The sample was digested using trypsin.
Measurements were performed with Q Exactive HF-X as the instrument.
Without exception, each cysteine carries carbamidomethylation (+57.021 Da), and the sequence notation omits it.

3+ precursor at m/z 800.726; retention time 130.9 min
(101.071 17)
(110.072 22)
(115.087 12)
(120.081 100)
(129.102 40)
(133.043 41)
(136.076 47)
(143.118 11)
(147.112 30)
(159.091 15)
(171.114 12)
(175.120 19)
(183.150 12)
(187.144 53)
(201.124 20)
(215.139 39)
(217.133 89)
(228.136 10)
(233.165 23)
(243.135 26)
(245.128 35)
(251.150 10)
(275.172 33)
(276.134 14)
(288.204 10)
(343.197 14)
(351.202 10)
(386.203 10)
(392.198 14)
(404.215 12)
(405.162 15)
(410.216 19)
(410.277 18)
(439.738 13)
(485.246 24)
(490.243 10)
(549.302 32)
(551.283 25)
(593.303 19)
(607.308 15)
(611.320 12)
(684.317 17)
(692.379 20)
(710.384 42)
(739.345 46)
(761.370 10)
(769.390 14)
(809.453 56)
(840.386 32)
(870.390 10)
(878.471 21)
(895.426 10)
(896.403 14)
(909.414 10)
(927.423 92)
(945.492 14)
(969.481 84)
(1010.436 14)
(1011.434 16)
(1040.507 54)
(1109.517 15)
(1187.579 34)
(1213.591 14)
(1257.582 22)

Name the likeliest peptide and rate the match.
  TGIHTTVVCPFFISTGMFEGAK (almost certain, 99%)

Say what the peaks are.
m/z 120.081: imm(F)
m/z 927.423: y9
m/z 217.133: internal-PF-CO
m/z 969.481: b9
m/z 809.453: b8
m/z 1040.507: y10
m/z 739.345: y7
m/z 710.384: b7
m/z 133.043: imm(C(cam))
m/z 129.102: y1-H2O
m/z 245.128: internal-PF
m/z 1187.579: y11
m/z 275.172: y3
m/z 840.386: y8
m/z 147.112: y1
m/z 551.283: y5
m/z 485.246: b9(2+)
m/z 110.072: imm(H)
m/z 692.379: b7-H2O
m/z 201.124: y2-NH3
m/z 593.303: b6-H2O
m/z 405.162: internal-CPF
m/z 607.308: b11(2+)
m/z 392.198: internal-PFF
m/z 1213.591: b11
m/z 404.215: y4
m/z 171.114: internal-GI
m/z 611.320: b6
m/z 143.118: internal-GI-CO
m/z 895.426: y16(2+)
m/z 909.414: y9-H2O
m/z 251.150: internal-IH
m/z 386.203: y4-H2O